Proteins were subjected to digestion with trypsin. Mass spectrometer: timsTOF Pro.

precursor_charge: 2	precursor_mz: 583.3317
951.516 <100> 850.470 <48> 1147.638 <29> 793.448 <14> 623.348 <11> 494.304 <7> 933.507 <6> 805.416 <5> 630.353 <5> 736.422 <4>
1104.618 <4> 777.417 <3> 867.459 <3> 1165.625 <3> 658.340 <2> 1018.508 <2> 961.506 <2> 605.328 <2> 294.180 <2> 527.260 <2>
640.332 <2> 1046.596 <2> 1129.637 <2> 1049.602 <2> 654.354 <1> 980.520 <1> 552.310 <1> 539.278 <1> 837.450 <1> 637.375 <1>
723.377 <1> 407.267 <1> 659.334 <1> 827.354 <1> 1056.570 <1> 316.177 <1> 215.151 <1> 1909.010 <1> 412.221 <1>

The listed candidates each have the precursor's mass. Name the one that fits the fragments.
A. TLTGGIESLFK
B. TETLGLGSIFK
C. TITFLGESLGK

TLTGGIESLFK, option A.

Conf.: 99%
Interpreted peaks: y9 at 951.516 | y8 at 850.470 | y7 at 793.448 | y5 at 623.348 | y4 at 494.304 | y9-H2O at 933.507 | y6 at 736.422 | y5-H2O at 605.328 | y2 at 294.180 | y10-H2O at 1046.596 | b7-H2O at 654.354 | y3 at 407.267 | b5-H2O at 412.221